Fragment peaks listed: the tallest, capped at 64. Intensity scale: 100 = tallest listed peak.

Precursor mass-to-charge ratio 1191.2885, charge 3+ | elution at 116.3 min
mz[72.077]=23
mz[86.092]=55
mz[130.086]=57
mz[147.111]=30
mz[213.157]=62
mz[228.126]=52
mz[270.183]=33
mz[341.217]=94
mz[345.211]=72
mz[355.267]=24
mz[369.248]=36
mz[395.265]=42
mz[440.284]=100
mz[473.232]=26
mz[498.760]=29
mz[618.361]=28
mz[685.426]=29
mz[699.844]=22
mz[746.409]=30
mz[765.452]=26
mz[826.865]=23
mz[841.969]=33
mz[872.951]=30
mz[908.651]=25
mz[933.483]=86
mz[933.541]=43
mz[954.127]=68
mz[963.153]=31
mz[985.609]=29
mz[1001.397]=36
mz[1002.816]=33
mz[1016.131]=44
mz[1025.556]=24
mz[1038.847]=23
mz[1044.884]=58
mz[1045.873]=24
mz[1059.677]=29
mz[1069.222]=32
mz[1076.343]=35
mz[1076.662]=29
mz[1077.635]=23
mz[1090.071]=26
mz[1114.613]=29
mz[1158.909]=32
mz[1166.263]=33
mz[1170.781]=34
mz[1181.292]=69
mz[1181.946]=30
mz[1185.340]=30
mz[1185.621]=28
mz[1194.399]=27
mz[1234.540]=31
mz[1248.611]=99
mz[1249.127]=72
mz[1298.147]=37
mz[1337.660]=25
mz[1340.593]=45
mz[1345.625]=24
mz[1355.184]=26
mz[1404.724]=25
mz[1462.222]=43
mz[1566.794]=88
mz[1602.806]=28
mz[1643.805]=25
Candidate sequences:
  VGLVAPIDVIVPPGNTGLDPSQTSFFQVLNIPTK plus a calcium ion in place of two protons (+37.947 Da), site not determined | toss-up
Precursor neutral mass: 3570.844 Da
Matched peaks:
mz,ion
147.11,y1
345.21,y3
685.43,y6
1248.61,y23^2
1298.15,y24^2
1566.79,y29^2
270.18,b3
369.25,b4
440.28,b5
765.45,b8
1076.66,b11
130.09,y1-NH3
1185.62,p-NH3^3
341.22,int QVL

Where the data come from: Biological source: Morus alba. Enzyme used for proteolysis: trypsin. Acquired on 6550 iFunnel Q-TOF LC/MS with CID.